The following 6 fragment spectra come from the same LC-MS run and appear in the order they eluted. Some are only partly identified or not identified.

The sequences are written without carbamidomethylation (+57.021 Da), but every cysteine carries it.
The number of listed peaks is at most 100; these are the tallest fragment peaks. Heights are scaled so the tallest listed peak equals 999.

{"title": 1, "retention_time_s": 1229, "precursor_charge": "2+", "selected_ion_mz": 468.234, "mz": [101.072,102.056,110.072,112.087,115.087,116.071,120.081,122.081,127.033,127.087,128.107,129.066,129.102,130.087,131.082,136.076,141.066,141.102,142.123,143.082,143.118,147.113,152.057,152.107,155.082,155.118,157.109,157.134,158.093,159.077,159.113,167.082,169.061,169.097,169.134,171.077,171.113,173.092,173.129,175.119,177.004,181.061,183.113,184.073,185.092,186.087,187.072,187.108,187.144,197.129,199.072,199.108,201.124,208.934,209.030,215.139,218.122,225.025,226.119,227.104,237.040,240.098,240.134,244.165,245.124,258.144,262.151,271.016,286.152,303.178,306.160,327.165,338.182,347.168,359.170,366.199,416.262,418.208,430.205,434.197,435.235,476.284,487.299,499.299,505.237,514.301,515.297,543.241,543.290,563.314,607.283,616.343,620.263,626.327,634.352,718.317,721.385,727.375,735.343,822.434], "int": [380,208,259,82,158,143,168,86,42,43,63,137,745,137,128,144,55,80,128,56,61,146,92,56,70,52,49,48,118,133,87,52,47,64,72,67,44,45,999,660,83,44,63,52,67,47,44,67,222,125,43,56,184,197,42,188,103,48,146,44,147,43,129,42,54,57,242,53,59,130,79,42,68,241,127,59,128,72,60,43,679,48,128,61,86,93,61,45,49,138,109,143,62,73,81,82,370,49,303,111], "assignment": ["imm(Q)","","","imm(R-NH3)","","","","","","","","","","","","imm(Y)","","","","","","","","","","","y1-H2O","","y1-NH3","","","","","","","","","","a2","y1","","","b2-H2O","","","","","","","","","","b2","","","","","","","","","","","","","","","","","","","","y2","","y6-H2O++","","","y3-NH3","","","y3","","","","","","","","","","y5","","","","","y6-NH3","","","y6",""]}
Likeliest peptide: TVQGDPYR [70%]

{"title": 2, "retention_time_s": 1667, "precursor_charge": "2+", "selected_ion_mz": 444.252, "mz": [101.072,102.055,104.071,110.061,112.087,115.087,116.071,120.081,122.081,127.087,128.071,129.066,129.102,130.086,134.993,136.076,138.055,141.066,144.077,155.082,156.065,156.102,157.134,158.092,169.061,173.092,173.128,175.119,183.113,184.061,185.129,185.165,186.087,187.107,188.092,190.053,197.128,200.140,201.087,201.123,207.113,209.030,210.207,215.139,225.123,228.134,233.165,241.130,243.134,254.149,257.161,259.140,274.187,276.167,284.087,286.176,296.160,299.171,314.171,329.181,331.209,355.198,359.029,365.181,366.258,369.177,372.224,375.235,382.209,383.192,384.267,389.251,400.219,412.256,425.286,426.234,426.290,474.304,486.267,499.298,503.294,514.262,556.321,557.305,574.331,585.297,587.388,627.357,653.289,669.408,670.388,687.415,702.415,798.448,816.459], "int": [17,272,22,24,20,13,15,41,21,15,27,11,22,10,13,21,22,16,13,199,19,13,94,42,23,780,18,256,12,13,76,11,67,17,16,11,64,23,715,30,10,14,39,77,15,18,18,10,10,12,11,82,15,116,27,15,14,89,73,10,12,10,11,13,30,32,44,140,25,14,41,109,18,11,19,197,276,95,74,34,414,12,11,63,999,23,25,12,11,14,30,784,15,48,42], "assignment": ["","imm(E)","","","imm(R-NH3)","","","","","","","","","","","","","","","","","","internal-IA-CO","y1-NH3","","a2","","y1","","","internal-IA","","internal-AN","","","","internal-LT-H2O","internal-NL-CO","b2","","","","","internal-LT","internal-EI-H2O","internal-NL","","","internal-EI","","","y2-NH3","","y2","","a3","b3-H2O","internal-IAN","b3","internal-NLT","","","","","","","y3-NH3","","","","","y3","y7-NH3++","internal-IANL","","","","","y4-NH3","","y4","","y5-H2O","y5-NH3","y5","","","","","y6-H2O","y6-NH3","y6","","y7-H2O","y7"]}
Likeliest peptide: AEIANLTR [99%]

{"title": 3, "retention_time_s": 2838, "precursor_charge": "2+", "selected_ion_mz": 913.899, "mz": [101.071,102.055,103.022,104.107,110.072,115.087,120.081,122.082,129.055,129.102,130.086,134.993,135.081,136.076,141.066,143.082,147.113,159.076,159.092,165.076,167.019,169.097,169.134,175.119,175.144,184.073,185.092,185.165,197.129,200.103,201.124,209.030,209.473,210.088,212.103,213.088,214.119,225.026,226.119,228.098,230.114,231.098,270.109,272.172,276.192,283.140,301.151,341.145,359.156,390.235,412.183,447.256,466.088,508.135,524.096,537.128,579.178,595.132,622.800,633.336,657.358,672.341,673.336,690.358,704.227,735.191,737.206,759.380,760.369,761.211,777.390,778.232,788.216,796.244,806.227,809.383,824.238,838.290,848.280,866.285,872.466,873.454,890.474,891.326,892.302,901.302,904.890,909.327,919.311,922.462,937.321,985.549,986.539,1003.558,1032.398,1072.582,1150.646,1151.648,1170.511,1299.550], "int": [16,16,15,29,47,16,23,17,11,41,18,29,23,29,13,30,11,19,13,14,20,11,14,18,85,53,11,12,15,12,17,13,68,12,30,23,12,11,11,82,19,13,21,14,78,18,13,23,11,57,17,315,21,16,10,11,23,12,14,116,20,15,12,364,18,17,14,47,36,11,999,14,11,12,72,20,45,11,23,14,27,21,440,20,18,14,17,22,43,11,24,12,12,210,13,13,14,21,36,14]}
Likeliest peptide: no reliable match

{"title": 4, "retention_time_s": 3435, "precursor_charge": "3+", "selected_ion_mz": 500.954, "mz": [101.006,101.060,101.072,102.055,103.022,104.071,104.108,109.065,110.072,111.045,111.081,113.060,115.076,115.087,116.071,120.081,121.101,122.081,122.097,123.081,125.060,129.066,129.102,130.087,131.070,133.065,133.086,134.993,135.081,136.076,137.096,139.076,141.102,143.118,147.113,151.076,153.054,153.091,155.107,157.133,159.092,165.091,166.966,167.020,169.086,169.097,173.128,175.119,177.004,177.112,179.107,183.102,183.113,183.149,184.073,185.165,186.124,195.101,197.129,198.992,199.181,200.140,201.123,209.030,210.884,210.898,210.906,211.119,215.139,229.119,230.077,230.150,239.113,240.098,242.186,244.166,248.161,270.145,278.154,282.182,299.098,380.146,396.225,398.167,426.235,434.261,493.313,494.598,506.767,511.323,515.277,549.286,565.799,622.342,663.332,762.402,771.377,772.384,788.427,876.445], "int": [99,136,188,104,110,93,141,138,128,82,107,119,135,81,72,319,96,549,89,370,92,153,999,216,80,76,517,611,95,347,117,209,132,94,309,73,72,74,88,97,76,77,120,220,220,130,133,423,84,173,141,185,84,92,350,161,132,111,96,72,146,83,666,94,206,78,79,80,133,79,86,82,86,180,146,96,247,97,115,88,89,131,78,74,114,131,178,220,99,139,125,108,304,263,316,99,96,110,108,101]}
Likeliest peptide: unassigned

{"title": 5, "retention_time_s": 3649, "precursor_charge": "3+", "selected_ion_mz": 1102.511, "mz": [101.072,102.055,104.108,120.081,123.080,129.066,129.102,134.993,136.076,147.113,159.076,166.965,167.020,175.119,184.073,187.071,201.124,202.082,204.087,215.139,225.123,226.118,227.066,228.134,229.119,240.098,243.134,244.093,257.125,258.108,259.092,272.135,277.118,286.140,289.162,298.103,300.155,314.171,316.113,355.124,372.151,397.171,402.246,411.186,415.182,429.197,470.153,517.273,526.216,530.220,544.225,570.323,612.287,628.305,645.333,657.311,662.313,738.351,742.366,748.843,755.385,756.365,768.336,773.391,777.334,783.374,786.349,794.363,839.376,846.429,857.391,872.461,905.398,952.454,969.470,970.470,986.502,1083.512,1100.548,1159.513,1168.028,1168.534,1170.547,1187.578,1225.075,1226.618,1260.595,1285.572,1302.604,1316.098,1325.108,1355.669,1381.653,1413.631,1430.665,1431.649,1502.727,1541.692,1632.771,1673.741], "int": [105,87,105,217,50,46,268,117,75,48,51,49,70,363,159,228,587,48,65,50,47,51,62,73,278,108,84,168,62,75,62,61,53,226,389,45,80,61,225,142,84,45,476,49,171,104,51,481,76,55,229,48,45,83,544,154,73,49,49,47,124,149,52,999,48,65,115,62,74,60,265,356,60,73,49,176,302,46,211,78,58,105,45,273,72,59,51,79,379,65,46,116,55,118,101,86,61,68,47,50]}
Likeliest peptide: unidentified

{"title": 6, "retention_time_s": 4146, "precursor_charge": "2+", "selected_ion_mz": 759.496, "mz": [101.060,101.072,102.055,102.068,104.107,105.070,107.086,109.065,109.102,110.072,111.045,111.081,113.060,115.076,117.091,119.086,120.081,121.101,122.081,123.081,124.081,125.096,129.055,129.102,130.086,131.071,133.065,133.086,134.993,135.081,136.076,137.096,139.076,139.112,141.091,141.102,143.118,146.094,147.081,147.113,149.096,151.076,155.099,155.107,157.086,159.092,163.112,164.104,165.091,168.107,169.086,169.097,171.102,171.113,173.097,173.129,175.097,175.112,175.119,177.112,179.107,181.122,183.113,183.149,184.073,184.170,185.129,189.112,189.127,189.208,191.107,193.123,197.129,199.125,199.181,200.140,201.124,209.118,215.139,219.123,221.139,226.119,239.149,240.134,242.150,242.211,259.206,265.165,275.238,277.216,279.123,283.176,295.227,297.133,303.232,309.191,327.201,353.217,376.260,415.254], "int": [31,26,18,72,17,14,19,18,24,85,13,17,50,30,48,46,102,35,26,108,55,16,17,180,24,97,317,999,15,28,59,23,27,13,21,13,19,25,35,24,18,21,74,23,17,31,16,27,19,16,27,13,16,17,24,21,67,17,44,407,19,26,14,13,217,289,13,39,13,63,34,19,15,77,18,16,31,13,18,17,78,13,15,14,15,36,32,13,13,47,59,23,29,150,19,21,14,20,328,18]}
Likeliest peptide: no peptide assigned

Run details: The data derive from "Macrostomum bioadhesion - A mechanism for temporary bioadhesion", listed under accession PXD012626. Organism: Macrostomum lignano. Experimental condition: strain: DV1. Digestion protease: trypsin. Fragment spectra were generated by HCD and measured on Q Exactive.